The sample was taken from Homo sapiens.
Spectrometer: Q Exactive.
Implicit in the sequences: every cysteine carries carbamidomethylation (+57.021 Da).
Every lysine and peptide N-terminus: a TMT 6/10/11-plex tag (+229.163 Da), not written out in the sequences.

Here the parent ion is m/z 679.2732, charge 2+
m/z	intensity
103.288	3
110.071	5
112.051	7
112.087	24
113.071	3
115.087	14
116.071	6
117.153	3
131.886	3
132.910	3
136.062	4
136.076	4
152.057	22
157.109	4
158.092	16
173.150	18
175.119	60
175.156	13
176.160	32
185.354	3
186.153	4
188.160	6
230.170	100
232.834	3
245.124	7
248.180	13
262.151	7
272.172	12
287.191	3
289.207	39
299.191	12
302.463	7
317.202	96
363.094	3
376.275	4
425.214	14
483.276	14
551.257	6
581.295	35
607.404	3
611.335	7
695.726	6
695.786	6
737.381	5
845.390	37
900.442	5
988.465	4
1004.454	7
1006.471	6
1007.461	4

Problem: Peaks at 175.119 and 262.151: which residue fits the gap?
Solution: A difference of 87.032 is observed; it matches serine (S), residue mass 87.032.

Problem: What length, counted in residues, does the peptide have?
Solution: 9 residues.

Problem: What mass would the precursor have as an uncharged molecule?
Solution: Taking the proton mass 1.00728 off the m/z and then multiplying by 2 gives 1356.532 Da.

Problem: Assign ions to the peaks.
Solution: 112.087 is R-NH3 immonium, 136.076 is Y immonium, 157.109 is y1-H2O, 158.092 is y1-NH3, 175.119 is y1, 230.170 is cleaved tag, 245.124 is y2-NH3, 262.151 is y2, 289.207 is a1, 317.202 is b1, 425.214 is y3, 483.276 is b3-H3PO4, 551.257 is y5-H3PO4, 611.335 is b4-H3PO4

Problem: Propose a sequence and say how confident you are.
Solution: SPS(+79.97)QGS(+79.97)YSR
Est. probability: 0.85
Close rivals: S(+79.97)PSQGS(+79.97)YSR - 0.10
Localization is not certain.

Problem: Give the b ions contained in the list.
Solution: b1.

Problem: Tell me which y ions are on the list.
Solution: y1, y2 and y3.

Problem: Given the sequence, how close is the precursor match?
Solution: theoretical_mz=679.2730; error=+0.2 ppm.

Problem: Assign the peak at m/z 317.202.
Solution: At m/z 317.202: b1, corresponding to the first residue (S), charge 1+.